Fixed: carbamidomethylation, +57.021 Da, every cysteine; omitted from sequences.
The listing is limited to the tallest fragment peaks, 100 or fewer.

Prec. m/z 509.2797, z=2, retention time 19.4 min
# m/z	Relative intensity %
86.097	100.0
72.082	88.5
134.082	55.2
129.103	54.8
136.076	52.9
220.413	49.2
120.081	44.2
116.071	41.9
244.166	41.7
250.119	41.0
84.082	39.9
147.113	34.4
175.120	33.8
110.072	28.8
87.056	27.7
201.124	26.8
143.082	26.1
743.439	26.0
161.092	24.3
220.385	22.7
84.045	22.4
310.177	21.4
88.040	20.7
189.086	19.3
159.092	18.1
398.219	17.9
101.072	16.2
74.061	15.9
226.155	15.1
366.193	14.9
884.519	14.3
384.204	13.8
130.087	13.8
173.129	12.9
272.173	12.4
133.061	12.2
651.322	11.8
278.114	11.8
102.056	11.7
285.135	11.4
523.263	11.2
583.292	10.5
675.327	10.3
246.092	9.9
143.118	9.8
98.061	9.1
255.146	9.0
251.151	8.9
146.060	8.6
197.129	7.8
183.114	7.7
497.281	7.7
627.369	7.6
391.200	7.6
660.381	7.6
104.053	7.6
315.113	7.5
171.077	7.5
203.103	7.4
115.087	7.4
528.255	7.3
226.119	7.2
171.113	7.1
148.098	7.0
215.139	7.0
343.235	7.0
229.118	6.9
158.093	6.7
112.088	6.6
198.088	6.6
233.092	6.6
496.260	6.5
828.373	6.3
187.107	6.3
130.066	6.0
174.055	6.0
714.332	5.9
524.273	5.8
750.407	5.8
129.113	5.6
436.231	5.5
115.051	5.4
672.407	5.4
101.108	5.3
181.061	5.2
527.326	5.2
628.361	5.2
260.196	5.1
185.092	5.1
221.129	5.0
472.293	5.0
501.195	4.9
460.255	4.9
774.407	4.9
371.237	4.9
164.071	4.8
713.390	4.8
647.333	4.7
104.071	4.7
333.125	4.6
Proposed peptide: NYLHFVPK
Conf.: very strong
Chemical formula: C50H72N12O11
Monoisotopic mass: 1016.5444 Da
Mass error: +0.5 ppm
Bond coverage: 6 of 7
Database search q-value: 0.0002
Neutral mass: 1016.545 Da
Fragment annotation:
| m/z | ion |
|---|---|
| 147.113 | y1 +K |
| 244.166 | y2 +P |
| 343.235 | y3 +V |
| 627.369 | y5 +HF |
| 278.114 | b2 +NY |
| 391.200 | b3 +L |
| 528.255 | b4 +H |
| 675.327 | b5 +F |
| 774.407 | b6 +V |
| 436.231 | b7^2 +P |
| 129.103 | y1-H2O |
| 130.087 | y1-NH3 |
| 226.155 | y2-H2O |
| 472.293 | y4-H2O |
| 87.056 | a1 |
| 250.119 | a2 |
| 647.333 | a5 |
| 384.204 | internal-HFV |
| 398.219 | internal-LHF |
| 72.082 | V immonium |
| 84.082 | K-NH3 immonium |
| 86.097 | L/I immonium |
| 101.108 | K immonium |
| 110.072 | H immonium |
| 120.081 | F immonium |
| 136.076 | Y immonium |

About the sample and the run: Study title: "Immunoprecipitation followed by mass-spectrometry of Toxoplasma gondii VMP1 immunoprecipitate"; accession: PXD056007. This one is from Toxoplasma gondii RH. Experimental condition: strain: RH TIR1; material: tachyzoites grown in human foreskin fibroblasts; genotype: VMP1 auxin-inducible degron, HA-tagged; treatment: no auxin (IAA); time: 48 h post-infection; extract: anti-HA immunoprecipitate. Enzyme used for proteolysis: trypsin. These are HCD spectra acquired on Q Exactive HF.